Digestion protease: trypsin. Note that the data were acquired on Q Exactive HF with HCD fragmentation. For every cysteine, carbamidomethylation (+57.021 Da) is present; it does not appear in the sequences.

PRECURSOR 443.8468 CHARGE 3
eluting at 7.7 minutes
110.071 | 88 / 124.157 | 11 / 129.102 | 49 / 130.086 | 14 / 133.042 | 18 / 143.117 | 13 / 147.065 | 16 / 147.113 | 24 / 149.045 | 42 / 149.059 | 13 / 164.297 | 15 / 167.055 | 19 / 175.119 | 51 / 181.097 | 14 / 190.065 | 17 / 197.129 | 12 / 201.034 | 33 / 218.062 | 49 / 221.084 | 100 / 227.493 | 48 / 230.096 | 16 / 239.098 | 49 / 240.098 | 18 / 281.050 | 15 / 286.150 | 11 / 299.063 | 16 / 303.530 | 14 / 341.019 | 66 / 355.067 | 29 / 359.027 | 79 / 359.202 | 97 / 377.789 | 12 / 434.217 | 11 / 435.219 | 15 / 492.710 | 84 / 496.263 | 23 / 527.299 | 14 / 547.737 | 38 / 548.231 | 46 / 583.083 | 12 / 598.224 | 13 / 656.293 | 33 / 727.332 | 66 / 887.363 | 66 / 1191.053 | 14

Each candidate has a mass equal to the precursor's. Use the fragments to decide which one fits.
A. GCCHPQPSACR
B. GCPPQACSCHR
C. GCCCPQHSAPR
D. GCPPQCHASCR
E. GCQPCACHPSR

Answer: E
The b and y ion matches total 2 for A, 2 for B, 2 for C, 2 for D and 8 for E.

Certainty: 99%
What each peak is: [(110.071, "imm H"), (133.042, "imm C(cam)"), (175.119, "y1"), (190.065, "a2"), (218.062, "b2"), (359.202, "y3"), (492.710, "y8 2+"), (496.263, "y4"), (547.737, "y9-H2O 2+"), (548.231, "y9-NH3 2+"), (656.293, "y5"), (727.332, "y6"), (887.363, "y7")]